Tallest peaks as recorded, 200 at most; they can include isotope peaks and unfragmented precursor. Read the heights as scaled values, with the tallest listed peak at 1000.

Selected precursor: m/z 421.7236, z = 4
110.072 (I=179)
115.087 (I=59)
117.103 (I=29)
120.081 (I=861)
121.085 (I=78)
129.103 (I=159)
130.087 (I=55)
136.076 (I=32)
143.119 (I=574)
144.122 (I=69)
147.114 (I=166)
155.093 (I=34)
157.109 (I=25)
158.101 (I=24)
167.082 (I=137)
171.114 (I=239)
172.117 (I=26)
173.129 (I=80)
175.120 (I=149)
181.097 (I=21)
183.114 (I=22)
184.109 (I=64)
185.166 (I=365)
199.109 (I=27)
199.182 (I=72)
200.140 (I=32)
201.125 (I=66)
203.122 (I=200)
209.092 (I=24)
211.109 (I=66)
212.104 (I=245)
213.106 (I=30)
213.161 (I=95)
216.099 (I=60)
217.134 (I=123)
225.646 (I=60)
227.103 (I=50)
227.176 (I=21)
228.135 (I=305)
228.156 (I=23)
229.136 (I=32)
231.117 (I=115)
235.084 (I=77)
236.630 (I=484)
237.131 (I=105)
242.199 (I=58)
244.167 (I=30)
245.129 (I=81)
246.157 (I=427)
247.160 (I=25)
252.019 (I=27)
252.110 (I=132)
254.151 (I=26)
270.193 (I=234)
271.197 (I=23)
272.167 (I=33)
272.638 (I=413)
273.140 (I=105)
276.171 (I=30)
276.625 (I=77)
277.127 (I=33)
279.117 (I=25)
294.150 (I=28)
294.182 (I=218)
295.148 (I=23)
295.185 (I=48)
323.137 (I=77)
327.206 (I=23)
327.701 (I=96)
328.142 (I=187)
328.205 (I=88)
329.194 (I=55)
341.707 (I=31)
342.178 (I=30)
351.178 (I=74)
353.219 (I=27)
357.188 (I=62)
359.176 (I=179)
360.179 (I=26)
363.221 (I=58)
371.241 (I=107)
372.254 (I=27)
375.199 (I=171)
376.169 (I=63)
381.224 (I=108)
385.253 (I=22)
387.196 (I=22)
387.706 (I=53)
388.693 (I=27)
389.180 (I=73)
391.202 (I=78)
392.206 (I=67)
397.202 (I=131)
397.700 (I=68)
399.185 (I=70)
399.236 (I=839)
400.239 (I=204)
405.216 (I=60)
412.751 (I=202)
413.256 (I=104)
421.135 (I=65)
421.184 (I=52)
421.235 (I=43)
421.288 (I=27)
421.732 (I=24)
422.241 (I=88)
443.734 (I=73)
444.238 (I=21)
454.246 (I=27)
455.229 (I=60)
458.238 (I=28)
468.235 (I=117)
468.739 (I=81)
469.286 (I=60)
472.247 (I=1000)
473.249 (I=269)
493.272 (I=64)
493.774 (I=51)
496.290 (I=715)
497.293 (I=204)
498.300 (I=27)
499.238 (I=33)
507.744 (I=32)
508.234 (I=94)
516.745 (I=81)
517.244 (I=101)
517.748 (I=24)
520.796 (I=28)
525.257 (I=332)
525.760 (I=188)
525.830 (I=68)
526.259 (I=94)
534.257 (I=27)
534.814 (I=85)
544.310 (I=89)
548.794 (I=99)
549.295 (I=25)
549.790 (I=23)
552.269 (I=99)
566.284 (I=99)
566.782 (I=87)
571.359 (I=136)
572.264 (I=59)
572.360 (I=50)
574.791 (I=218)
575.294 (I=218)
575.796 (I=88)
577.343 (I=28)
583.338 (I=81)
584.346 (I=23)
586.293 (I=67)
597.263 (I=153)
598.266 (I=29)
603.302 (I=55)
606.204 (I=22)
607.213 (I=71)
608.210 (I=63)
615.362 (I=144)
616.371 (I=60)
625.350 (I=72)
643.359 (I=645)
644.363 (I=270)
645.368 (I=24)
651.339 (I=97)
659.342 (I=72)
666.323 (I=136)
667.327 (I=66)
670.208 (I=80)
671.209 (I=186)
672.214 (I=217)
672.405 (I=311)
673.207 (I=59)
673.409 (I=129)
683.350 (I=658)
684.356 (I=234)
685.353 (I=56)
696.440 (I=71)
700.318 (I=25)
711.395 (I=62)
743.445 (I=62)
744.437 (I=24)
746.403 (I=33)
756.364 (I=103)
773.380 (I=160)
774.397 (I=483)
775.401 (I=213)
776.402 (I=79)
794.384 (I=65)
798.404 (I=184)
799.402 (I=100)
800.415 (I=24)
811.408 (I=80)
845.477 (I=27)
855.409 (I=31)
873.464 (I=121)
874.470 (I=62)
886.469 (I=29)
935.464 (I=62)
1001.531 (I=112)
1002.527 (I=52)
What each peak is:
175.120 → y1 +R
246.157 → y2 +A
375.199 → y3 +E
236.630 → y4^2 +P
586.293 → y5 +N
683.350 → y6 +P
342.178 → y6^2
811.408 → y7 +Q
270.193 → b2 +RL
399.236 → b3 +E
496.290 → b4 +P
643.359 → b5 +F
774.397 → b6 +M
387.706 → b6^2
873.464 → b7 +V
1001.531 → b8 +Q
549.790 → b9^2 +P
157.109 → y1-H2O
357.188 → y3-H2O
454.246 → y4-H2O
455.229 → y4-NH3
666.323 → y6-NH3
794.384 → y7-NH3
397.202 → y7-H2O^2
381.224 → b3-H2O
625.350 → b5-H2O
242.199 → a2
371.241 → a3
615.362 → a5
746.403 → a6
845.477 → a7
184.109 → internal-PN-CO
199.109 → internal-EP-CO
200.140 → internal-VQ-CO
203.122 → internal-MV-CO
209.092 → internal-EP-H2O
212.104 → internal-PN
217.134 → internal-PF-CO
227.103 → internal-EP
228.135 → internal-VQ
231.117 → internal-MV
245.129 → internal-PF
279.117 → internal-FM
359.176 → internal-MVQ
376.169 → internal-PFM
603.302 → internal-PFMVQ
120.081 → imm F
121.085 → imm F+i
213.106 → internal-PN+i
237.131 → y4^2+i
247.160 → y2+i
271.197 → b2+i
360.179 → internal-MVQ+i
397.700 → y7-H2O^2+i
400.239 → b3+i
497.293 → b4+i
498.300 → b4+2i
616.371 → a5+i
644.363 → b5+i
645.368 → b5+2i
667.327 → y6-NH3+i
684.356 → y6+i
685.353 → y6+2i
775.401 → b6+i
776.402 → b6+2i
874.470 → b7+i
1002.527 → b8+i
Shortlist:
* RLEPFMVQPNPEAR	99%
Modified residues: none | Theoretical neutral mass: 1682.8563 Da | Explained intensity: 46% | Backbone bonds with an ion: 12 of 13 | Protein: Tubby-related protein 3 (TULP3, O75386) | Position in protein: 43-56 | Neutral mass: 1682.865 Da | Residues the ladder does not order: R1-L2

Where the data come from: The sample was taken from Homo sapiens. The peptides result from digestion with trypsin. MS2 fragmentation method: HCD.